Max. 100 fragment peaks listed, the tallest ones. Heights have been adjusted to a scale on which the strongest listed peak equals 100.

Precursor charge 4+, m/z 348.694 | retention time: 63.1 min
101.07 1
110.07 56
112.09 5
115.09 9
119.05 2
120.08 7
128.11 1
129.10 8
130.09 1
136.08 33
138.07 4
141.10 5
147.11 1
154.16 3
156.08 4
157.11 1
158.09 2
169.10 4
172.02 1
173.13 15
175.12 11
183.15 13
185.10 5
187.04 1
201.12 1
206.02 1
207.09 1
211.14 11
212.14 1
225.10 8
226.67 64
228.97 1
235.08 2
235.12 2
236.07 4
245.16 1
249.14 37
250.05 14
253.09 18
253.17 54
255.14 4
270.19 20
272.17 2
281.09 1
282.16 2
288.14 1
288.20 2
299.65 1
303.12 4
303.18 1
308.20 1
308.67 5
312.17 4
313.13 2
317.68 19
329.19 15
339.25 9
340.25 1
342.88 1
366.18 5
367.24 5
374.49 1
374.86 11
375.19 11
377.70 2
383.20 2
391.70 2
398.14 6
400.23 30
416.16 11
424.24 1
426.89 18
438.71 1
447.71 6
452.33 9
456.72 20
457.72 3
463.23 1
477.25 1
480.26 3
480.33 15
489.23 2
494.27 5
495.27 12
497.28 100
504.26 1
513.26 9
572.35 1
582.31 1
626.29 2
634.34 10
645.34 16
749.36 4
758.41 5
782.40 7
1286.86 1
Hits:
* LRPLYN(deam)HPAGPR (0.99)
PTMs: deamidation on N6
Elemental formula: C63H98N20O16
Share of listed intensity explained: 70%
Bond coverage: 11 of 11
Protein match: Mitochondrial pyruvate carrier 2 (MPC2, O95563)
Location: 28-39
Organism: Homo sapiens
Observed mass: 1390.747 Da
Peak labels:
* 110.07 = Imm-H
* 112.09 = Imm-R-NH3
* 136.08 = Imm-Y
* 141.10 = int(PA-CO)
* 157.11 = y1-H2O
* 158.09 = y1-NH3
* 169.10 = int(PA)
* 175.12 = y1
* 183.15 = int(PL-CO)
* 211.14 = int(PL)
* 225.10 = int(N(deam)H-CO)
* 235.12 = int(HP)
* 249.14 = y5 2+
* 253.09 = int(N(deam)H)
* 253.17 = b2-NH3
* 255.14 = y2-NH3
* 270.19 = b2
* 272.17 = y2
* 312.17 = y3-NH3
* 317.68 = y6 2+
* 329.19 = y3
* 339.25 = a3
* 367.24 = b3
* 374.86 = y10 3+
* 375.19 = y7 2+
* 383.20 = y4-NH3
* 400.23 = y4
* 416.16 = int(YN(deam)H)
* 426.89 = y11 3+
* 452.33 = a4
* 456.72 = y8 2+
* 480.26 = y5-NH3
* 480.33 = b4
* 489.23 = int(PLYN(deam))
* 497.28 = y5
* 513.26 = y9 2+
* 634.34 = y6
* 749.36 = y7
* 758.41 = b6

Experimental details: The sample was taken from Homo sapiens. Experimental condition: method: Q Exactive, LC-MS/MS. The proteins underwent trypsin digestion. The spectra were recorded with HCD fragmentation.